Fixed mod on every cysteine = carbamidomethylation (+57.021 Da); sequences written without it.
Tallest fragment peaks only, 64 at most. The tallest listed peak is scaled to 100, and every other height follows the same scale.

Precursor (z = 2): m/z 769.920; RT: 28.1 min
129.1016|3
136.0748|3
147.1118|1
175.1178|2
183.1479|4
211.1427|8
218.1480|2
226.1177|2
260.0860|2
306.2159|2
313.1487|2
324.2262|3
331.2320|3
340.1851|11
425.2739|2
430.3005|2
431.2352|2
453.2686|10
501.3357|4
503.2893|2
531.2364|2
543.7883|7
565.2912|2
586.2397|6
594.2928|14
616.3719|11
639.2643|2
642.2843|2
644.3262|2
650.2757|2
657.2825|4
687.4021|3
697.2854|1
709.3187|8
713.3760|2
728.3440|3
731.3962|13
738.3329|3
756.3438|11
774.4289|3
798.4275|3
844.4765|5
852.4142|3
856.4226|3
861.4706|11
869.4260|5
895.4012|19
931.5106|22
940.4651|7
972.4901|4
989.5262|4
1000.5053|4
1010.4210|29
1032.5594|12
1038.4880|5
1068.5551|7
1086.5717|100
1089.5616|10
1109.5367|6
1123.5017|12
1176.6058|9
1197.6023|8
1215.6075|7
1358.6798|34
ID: LPLEPQSSADAVLAK (99%)
Modifications: none
Calculated mass: 1537.8352 Da
Bond coverage: 13 of 14
Protein: Beta-adaptin appendage C-terminal subdomain domain-containing protein (PPAR00522_LOCUS5183, A0A7S0UQH9)
Residues: 201-215
Precursor neutral mass: 1537.825 Da
Fragment annotation:
129.1016|3 (y1-H2O)
136.0748|3 (?)
147.1118|1 (y1)
175.1178|2 (?)
183.1479|4 (a2)
211.1427|8 (b2)
218.1480|2 (y2)
226.1177|2 (int. PQ)
260.0860|2 (?)
306.2159|2 (b3-H2O)
313.1487|2 (int. PQS)
324.2262|3 (b3)
331.2320|3 (y3)
340.1851|11 (int. PLE)
425.2739|2 (a4)
430.3005|2 (y4)
431.2352|2 (y9^2)
453.2686|10 (b4)
501.3357|4 (y5)
503.2893|2 (?)
531.2364|2 (?)
543.7883|7 (y11^2)
565.2912|2 (int. PLEPQ)
586.2397|6 (int. PQSSAD)
594.2928|14 (?)
616.3719|11 (?)
639.2643|2 (?)
642.2843|2 (?)
644.3262|2 (?)
650.2757|2 (?)
657.2825|4 (?)
687.4021|3 (y7)
697.2854|1 (?)
709.3187|8 (?)
713.3760|2 (y14^2)
728.3440|3 (?)
731.3962|13 (?)
738.3329|3 (?)
756.3438|11 (?)
774.4289|3 (y8)
798.4275|3 (?)
844.4765|5 (?)
852.4142|3 (?)
856.4226|3 (?)
861.4706|11 (y9)
869.4260|5 (?)
895.4012|19 (?)
931.5106|22 (?)
940.4651|7 (?)
972.4901|4 (y10-NH3)
989.5262|4 (y10)
1000.5053|4 (?)
1010.4210|29 (?)
1032.5594|12 (?)
1038.4880|5 (?)
1068.5551|7 (y11-H2O)
1086.5717|100 (y11)
1089.5616|10 (?)
1109.5367|6 (b11)
1123.5017|12 (?)
1176.6058|9 (?)
1197.6023|8 (y12-H2O)
1215.6075|7 (y12)
1358.6798|34 (?)

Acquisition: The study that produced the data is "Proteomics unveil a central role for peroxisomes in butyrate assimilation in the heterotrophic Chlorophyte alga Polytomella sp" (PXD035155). organism=Polytomella sp. SAG 198.80. Recorded for this sample: strain: SAG 198.80; material: cells; medium: HAP medium with acetate (1 gC/L); time: exponential growth phase. Peptides were generated by digestion with trypsin. Acquisition instrument: Q Exactive HF.